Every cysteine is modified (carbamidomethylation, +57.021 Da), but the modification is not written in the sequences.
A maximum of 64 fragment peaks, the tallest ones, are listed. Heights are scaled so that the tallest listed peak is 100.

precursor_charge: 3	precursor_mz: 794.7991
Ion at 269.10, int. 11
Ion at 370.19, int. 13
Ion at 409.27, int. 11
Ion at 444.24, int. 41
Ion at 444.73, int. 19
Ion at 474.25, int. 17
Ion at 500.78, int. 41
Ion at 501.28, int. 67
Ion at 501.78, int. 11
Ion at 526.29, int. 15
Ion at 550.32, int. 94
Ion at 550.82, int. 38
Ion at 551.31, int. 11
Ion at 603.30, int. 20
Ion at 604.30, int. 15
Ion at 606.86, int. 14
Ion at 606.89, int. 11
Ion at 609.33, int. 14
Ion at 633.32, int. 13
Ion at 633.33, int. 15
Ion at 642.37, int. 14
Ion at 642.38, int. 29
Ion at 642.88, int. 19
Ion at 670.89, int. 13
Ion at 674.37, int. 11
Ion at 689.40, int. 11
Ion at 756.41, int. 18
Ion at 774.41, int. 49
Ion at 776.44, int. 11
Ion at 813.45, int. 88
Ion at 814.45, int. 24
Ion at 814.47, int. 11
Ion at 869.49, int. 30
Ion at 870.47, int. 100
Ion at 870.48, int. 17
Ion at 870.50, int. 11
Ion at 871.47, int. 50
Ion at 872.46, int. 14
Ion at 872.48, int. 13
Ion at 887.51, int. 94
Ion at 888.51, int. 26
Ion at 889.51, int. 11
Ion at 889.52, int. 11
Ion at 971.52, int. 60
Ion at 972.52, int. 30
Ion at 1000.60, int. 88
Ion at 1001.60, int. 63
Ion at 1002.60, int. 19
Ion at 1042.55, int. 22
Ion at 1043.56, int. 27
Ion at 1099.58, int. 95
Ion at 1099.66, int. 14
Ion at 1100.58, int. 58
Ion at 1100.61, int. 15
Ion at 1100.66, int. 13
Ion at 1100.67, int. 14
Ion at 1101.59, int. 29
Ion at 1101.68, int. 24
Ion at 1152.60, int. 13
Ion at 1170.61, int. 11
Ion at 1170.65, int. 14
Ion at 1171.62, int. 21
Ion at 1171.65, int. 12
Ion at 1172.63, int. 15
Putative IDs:
1. PITLTTFLLVLAGATGPIELWR, firm
Formula: C114H184N26O29 | Calculated mass: 2381.3723 Da | Mass error: +1.3 ppm | From protein: Chloroplast light-harvesting complex I protein (Lhca9, A8HPE0) | Residues: 49-70 | Precursor neutral mass: 2381.375 Da | Cleavage: one end was not made by the enzyme | Stretches of unproven order: P1-T5, T6-F7, V10-L11, P17-I18, L20-R22
Identified fragments:
Ion at 269.10, int. 11 n/a
Ion at 370.19, int. 13 n/a
Ion at 409.27, int. 11 n/a
Ion at 444.24, int. 41 b8++
Ion at 444.73, int. 19 n/a
Ion at 474.25, int. 17 y3+
Ion at 500.78, int. 41 b9++
Ion at 501.28, int. 67 n/a
Ion at 501.78, int. 11 n/a
Ion at 526.29, int. 15 b5+
Ion at 550.32, int. 94 y10++ or b10++
Ion at 550.82, int. 38 n/a
Ion at 551.31, int. 11 n/a
Ion at 603.30, int. 20 y4+
Ion at 604.30, int. 15 n/a
Ion at 606.86, int. 14 b11++
Ion at 606.89, int. 11 n/a
Ion at 609.33, int. 14 b6-H2O+
Ion at 633.32, int. 13 n/a
Ion at 633.33, int. 15 b12-H2O++ or y12-H2O++
Ion at 642.37, int. 14 y12++ or b12++
Ion at 642.38, int. 29 n/a
Ion at 642.88, int. 19 n/a
Ion at 670.89, int. 13 b13++
Ion at 674.37, int. 11 n/a
Ion at 689.40, int. 11 n/a
Ion at 756.41, int. 18 b7-H2O+
Ion at 774.41, int. 49 b7+
Ion at 776.44, int. 11 b16-H2O++
Ion at 813.45, int. 88 y6+
Ion at 814.45, int. 24 y6+ iso1
Ion at 814.47, int. 11 n/a
Ion at 869.49, int. 30 b8-H2O+ or y16-H2O++
Ion at 870.47, int. 100 y7+
Ion at 870.48, int. 17 n/a
Ion at 870.50, int. 11 n/a
Ion at 871.47, int. 50 n/a
Ion at 872.46, int. 14 n/a
Ion at 872.48, int. 13 n/a
Ion at 887.51, int. 94 b8+
Ion at 888.51, int. 26 b8+ iso1
Ion at 889.51, int. 11 n/a
Ion at 889.52, int. 11 n/a
Ion at 971.52, int. 60 y8+
Ion at 972.52, int. 30 y8+ iso1
Ion at 1000.60, int. 88 b9+
Ion at 1001.60, int. 63 b9+ iso1
Ion at 1002.60, int. 19 n/a
Ion at 1042.55, int. 22 y9+
Ion at 1043.56, int. 27 n/a
Ion at 1099.58, int. 95 y10+
Ion at 1099.66, int. 14 n/a
Ion at 1100.58, int. 58 n/a
Ion at 1100.61, int. 15 n/a
Ion at 1100.66, int. 13 n/a
Ion at 1100.67, int. 14 n/a
Ion at 1101.59, int. 29 n/a
Ion at 1101.68, int. 24 n/a
Ion at 1152.60, int. 13 n/a
Ion at 1170.61, int. 11 n/a
Ion at 1170.65, int. 14 y11+
Ion at 1171.62, int. 21 n/a
Ion at 1171.65, int. 12 n/a
Ion at 1172.63, int. 15 n/a

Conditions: Material from Euglena gracilis was analysed. Guanidine lysis, reduction/alkylation, methanol/chloroform precipitation, Trypsin/Lys-C digestion; K-epsilon-GG peptide immunoaffinity enrichment; nanoElute 2 LC with timsTOF HT, 60 min DDA, FragPipe search. Conditions of this sample: strain: NIES-48; material: cells; treatment: anaerobic (sealed, dark, no shaking, 2 days); medium: nitrogen-free modified Cramer-Myers medium pH 3.5; extract: K-epsilon-GG ubiquitin remnant peptide enrichment; method: timsTOF HT, 60 min gradient, DDA. The enzyme used for digestion was trypsin. Fragment masses are of low resolution, good to about 0.5 m/z.